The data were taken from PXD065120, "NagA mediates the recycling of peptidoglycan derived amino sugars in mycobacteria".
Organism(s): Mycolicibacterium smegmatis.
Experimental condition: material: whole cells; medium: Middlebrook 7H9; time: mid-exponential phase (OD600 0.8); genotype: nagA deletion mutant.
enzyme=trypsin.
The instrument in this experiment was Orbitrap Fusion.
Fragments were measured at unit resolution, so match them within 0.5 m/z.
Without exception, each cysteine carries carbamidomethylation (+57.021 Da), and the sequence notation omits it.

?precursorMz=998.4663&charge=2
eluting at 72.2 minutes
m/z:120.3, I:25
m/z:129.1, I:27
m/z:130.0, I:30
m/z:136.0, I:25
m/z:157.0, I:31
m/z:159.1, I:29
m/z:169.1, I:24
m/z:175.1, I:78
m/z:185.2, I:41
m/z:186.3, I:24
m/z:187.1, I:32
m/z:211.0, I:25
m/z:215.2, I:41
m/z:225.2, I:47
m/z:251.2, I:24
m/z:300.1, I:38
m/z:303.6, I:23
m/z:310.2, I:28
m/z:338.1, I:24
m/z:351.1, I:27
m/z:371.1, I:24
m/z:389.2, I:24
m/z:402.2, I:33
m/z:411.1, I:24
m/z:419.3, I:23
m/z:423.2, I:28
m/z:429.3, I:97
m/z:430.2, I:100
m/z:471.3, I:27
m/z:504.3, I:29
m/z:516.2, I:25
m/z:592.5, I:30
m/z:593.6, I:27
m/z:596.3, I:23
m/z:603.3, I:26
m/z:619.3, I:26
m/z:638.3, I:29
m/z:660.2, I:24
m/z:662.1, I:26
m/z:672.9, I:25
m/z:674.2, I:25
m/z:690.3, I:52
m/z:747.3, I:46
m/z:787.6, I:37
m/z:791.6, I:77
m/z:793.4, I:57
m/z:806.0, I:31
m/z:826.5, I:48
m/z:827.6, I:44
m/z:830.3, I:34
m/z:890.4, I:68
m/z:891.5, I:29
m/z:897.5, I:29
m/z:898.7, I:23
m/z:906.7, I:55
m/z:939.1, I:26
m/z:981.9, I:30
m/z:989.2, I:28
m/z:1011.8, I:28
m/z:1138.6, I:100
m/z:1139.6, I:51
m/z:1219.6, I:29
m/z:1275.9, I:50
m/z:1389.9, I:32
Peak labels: y1 at 175.1, y9 at 890.4, y7 at 690.3, b2-18 at 225.2, a2 at 215.2, b3 at 300.1, y1-18 at 157.0, y9 iso1 at 891.5, y12 at 1219.6, y6 at 603.3, b5-18 at 516.2, a4 at 419.3
First choice: ELGFSGDADDVVTSAQSAAR (prob. 90%)
PTMs: none | Chemical formula: C82H130N24O34 | Monoisotopic mass: 1994.9181 Da | Intensity explained: 21% | Bonds covered: 6 of 19 | From protein: HAD-superfamily hydrolase, subfamily IIA (MSMEI_3664, I7GAE4) | Position in protein: 60-79 | Precursor neutral mass: 1994.918 Da